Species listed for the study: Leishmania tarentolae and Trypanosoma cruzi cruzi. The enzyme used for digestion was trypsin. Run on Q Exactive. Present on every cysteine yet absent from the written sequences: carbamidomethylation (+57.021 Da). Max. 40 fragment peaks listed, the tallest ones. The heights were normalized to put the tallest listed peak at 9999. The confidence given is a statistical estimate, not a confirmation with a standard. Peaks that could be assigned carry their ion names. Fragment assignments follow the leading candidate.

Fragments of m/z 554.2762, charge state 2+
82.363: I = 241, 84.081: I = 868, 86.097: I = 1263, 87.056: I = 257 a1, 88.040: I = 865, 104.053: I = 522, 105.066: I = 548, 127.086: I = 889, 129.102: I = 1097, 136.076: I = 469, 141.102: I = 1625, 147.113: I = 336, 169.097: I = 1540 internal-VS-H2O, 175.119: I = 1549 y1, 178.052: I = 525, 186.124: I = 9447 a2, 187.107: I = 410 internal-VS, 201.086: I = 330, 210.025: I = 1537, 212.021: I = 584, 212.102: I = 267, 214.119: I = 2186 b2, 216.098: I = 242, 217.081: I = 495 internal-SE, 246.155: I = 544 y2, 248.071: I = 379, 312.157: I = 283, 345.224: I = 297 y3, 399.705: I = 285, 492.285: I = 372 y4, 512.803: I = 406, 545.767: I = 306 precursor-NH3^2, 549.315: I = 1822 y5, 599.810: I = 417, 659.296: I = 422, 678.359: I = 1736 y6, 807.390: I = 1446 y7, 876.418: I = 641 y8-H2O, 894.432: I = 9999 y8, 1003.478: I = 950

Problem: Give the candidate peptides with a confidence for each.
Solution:
1. NVSEEGFVAR, probability 99%

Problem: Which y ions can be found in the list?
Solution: y1, y2, y3, y4, y5, y6, y7 and y8.